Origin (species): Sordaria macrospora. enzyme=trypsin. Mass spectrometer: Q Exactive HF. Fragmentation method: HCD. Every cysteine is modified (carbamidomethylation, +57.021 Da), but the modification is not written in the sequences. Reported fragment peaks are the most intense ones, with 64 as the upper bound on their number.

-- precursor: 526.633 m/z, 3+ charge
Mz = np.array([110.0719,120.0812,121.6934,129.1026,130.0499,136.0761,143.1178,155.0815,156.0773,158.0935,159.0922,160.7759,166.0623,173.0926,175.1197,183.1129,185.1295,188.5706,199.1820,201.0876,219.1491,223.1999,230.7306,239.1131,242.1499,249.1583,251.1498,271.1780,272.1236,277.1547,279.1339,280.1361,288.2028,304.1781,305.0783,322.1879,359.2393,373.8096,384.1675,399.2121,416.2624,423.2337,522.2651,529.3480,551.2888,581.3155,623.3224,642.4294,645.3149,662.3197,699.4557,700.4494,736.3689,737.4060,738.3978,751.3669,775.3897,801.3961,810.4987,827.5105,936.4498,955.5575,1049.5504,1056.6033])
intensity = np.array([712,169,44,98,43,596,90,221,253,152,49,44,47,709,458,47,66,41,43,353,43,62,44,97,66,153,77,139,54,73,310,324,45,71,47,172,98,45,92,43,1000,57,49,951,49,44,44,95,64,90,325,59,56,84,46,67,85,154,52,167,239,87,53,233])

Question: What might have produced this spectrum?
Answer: AEAIHTQQGLLGALR
P(correct): 0.99
Other candidates: none found

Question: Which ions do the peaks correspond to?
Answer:
175.1197 → y1
288.2028 → y2
359.2393 → y3
416.2624 → y4
529.3480 → y5
642.4294 → y6
699.4557 → y7
827.5105 → y8
955.5575 → y9
1056.6033 → y10
201.0876 → b2
272.1236 → b3
522.2651 → b5
623.3224 → b6
751.3669 → b7
936.4498 → b9
1049.5504 → b10
158.0935 → y1-NH3
271.1780 → y2-NH3
810.4987 → y8-NH3
173.0926 → a2
185.1295 → internal AI
239.1131 → internal HT
242.1499 → internal LGA
251.1498 → internal IH
322.1879 → internal AIH
423.2337 → internal AIHT
110.0719 → H immonium

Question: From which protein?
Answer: sphingolipid C(9)-methyltransferase (SMACR_02133, A0A8S8ZW78), residues 488 to 502.

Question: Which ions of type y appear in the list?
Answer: y1, y2, y3, y4, y5, y6, y7, y8, y9 and y10.